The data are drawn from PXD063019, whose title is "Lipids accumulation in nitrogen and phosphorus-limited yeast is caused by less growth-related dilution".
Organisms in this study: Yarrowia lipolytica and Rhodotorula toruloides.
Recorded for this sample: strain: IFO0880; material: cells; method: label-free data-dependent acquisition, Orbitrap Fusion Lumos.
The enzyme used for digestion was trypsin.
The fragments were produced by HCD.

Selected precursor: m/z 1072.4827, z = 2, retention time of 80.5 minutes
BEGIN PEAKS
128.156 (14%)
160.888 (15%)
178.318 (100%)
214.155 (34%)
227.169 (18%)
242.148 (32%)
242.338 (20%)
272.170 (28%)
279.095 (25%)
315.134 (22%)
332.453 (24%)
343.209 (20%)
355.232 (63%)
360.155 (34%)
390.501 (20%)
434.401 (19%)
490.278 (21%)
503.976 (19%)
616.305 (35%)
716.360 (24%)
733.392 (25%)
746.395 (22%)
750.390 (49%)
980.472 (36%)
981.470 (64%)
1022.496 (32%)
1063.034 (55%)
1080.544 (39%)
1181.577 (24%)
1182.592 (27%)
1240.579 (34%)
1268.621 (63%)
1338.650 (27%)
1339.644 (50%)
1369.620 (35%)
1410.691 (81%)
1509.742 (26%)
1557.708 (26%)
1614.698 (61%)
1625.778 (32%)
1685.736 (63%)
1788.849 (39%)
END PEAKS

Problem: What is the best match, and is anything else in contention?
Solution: DLMVAGGMESMSNAPFYAPR - secure, 99%

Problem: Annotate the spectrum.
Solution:
1685.736 y16
1614.698 y15
750.390 y6
1369.620 y12
360.155 b3
1240.579 y11
1022.496 y9
272.170 y2
1557.708 y14
343.209 y3

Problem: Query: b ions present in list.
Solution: b3.

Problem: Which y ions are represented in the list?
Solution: y2, y3, y6, y9, y11, y12, y14, y15 and y16.